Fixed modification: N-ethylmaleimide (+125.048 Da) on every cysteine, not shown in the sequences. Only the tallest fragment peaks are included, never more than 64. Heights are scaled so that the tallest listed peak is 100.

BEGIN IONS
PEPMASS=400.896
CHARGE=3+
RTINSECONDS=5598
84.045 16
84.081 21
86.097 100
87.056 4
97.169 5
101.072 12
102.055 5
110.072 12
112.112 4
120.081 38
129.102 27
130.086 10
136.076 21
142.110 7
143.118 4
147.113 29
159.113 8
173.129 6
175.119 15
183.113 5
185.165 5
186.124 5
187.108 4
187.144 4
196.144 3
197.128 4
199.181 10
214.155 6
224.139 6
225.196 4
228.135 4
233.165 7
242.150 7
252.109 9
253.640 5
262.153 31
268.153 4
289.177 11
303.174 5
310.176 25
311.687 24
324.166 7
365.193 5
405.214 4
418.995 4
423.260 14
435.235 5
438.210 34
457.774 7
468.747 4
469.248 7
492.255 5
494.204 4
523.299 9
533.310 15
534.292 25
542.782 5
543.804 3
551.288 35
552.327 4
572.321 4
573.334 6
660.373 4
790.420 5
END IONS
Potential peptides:
1) SVHNIVQLYK: 99%
Modified residues: none | Chemical formula: C55H89N15O15 | Monoisotopic mass: 1199.6663 Da | Intensity explained: 62% | Neutral mass: 1199.666 Da | Order not fixed by the main ion series: S1-V2, V6-Q7
Peak labels:
| m/z | ion |
|---|---|
| 86.097 | imm. L/I |
| 551.288 | b_5 |
| 438.210 | b_4 |
| 147.113 | y_1 |
| 129.102 | y_1-H2O |
| 534.292 | y_4-NH3 |
| 310.176 | y_2 |
| 84.081 | imm. K-NH3 |
| 136.076 | imm. Y |
| 84.045 | imm. Q-NH3 |
| 533.310 | y_4-H2O |
| 423.260 | y_3 |
| 101.072 | imm. Q |
| 110.072 | imm. H |
| 130.086 | y_1-NH3 |
| 252.109 | int. HN |
| 523.299 | a_5 |
| 159.113 | a_2 |
| 242.150 | int. QL |
| 324.166 | b_3 |
| 214.155 | int. QL-CO |
| 365.193 | int. HNI |
| 405.214 | int. QLY |
| 228.135 | int. NI |
| 87.056 | imm. N |
| 187.108 | b_2 |

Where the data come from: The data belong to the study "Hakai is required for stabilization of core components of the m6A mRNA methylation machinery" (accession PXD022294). Sample source (organism): Drosophila melanogaster. The sample: strain: S2R+; material: cells; genotype: control knockdown (lacZ dsRNA). Protease used: trypsin. Instrument: Q Exactive Plus; fragmentation: HCD.